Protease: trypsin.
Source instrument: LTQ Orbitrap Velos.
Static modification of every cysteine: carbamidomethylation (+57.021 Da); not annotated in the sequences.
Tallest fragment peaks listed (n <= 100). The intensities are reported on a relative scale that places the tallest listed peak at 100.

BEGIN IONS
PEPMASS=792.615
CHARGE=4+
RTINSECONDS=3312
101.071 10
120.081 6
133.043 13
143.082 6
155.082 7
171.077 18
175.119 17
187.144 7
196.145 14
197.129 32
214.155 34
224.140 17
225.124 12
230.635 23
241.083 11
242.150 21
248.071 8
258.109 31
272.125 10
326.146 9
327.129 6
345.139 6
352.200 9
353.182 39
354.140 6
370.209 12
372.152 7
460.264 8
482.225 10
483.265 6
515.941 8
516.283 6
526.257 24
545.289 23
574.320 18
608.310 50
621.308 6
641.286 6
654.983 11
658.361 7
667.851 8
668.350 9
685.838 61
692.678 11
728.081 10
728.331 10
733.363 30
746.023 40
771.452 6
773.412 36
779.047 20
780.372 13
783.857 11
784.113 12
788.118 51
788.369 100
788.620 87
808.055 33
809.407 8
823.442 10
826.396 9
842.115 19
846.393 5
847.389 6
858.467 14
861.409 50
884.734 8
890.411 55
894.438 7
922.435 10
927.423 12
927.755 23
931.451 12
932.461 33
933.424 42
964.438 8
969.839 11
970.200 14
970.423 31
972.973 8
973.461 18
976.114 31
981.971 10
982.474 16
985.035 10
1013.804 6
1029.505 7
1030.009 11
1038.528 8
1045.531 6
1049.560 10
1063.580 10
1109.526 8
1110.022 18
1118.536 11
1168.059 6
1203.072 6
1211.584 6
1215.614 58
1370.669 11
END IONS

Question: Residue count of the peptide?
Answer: Residue count: 26.

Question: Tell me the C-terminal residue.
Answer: R = arginine.

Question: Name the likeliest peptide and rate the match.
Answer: QLQESCSVCLTGLDGFRQQQQEDRER, 99%

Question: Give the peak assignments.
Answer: 101.071 a1+; 120.081 immonium F; 133.043 immonium C(cam); 175.119 y1+; 214.155 a2+; 224.140 b2-H2O+; 225.124 b2-NH3+; 230.635 y3++; 242.150 b2+; 248.071 internal SC; 258.109 internal QE; 327.129 internal QES-H2O; 345.139 internal QES; 352.200 b3-H2O+; 353.182 b3-NH3+; 370.209 b3+; 460.264 y3+; 482.225 b4-NH3+; 526.257 y12+++; 621.308 y15+++; 654.983 y16+++; 692.678 y17+++; 746.023 y18+++; 779.047 y19+++; 780.372 y12-NH3++; 788.118 prec-H2O++++; 788.369 prec-NH3++++; 788.620 prec-NH3++++ M+1; 808.055 y20+++; 846.393 y13++; 861.409 y21+++; 890.411 y22+++; 922.435 y15-H2O++; 931.451 y15++; 933.424 y23+++; 972.973 y16-H2O++; 973.461 y16-NH3++; 976.114 y24+++; 981.971 y16++; 982.474 y16++ M+1; 1013.804 y25+++; 1029.505 y17-H2O++; 1030.009 y17-NH3++; 1038.528 y17++; 1109.526 y18-H2O++; 1110.022 y18-NH3++; 1118.536 y18++; 1168.059 y19++; 1203.072 y20-NH3++; 1211.584 y20++

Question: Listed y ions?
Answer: y1, y3, y12, y13, y15, y16, y17, y18, y19, y20, y21, y22, y23, y24 and y25.

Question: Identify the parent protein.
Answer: EMILIN-1 (Emilin1, Q99K41), residues 298 to 323.

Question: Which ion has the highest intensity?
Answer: The peak at m/z 788.369 is the ion prec-NH3++++, which here means the whole peptide after loss of ammonia.

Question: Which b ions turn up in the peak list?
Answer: b2 and b3.